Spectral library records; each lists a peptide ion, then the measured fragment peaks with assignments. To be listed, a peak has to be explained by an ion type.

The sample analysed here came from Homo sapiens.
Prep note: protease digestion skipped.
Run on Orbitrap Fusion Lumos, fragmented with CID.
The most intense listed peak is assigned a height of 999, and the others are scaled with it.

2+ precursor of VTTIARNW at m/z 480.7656
173.128[109] a2;
201.124[246] b2;
284.160[137] b3-H2O;
319.140[116] y2;
371.702[867] y6-H2O²⁺;
380.706[159] y6²⁺;
397.246[198] b4-H2O;
475.240[173] y3;
546.279[784] y4;
642.393[174] b6;
659.362[288] y5;
756.435[226] b7;
760.411[999] y6
Confidence in the match: very strong